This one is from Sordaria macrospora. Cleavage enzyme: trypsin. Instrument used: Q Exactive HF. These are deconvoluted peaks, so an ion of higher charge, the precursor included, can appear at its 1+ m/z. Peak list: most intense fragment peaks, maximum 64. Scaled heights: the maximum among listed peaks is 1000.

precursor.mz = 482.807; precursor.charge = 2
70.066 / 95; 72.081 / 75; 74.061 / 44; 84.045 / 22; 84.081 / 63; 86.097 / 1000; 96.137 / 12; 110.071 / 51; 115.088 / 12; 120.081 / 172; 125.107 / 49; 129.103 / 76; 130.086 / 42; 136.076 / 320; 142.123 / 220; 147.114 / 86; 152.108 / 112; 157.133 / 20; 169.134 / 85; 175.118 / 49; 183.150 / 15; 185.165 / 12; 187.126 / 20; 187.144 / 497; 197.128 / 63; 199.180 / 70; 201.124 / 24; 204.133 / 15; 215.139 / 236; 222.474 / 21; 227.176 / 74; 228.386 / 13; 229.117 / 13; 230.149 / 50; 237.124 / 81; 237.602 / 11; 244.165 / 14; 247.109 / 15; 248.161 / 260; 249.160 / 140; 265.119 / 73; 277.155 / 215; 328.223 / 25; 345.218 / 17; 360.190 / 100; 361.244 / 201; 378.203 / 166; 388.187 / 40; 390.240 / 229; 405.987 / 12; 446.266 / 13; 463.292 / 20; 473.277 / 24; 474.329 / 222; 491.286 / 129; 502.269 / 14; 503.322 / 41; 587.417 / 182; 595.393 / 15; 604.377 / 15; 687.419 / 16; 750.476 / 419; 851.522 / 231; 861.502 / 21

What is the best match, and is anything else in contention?
LTYLLITK
Assignment confidence: confident, 99%

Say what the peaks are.
74.061,immonium T
84.081,immonium K-NH3
86.097,immonium L/I
129.103,y(1)-H2O
130.086,y(1)-NH3
136.076,immonium Y
147.114,y(1)
187.144,a(2)
197.128,b(2)-H2O
199.180,int(LL-CO)
215.139,b(2)
227.176,int(LL)
230.149,y(2)-H2O
237.124,int(TY-CO)
247.109,int(TY-H2O)
248.161,y(2)
249.160,int(YL-CO)
265.119,int(TY)
277.155,int(YL)
328.223,int(LIT)
360.190,b(3)-H2O
361.244,y(3)
378.203,b(3)
390.240,int(YLL)
463.292,a(4)
473.277,b(4)-H2O
474.329,y(4)
491.286,b(4)
503.322,int(YLLI)
587.417,y(5)
604.377,b(5)
750.476,y(6)
851.522,y(7)

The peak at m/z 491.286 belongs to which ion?
What appears at m/z 491.286 is b(4), namely the first 4 residues (LTYL), charge 1+.

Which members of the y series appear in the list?
y1, y2, y3, y4, y5, y6 and y7.